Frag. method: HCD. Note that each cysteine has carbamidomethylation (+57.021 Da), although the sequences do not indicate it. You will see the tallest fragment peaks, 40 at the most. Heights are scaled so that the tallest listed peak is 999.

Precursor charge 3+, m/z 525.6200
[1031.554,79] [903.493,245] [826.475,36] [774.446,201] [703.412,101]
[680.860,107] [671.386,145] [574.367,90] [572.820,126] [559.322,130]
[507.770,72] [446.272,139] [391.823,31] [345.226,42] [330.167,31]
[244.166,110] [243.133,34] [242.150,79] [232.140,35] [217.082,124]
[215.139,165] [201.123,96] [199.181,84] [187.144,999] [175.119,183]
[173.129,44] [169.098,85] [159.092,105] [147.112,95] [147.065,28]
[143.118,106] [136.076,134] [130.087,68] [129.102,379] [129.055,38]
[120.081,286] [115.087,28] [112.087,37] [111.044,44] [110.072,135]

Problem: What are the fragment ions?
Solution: y1 +R (175.119), y2 +G (232.140), y3 +I (345.226), y4 +T (446.272), y5 +K (574.367), y6 +E (703.412), y7 +A (774.446), y8 +E (903.493), y9 +Q (1031.554), y10^2 +L (572.820), y12^2 +TD (680.860), b2 +TL (215.139), y9-17^2 (507.770), a2 (187.144), TD internal (217.082), LQ internal (242.150), LTD internal (330.167), R-17 immonium (112.087)

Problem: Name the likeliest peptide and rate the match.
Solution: TLTDLQEAEKTIGR
Estimated probability: 99%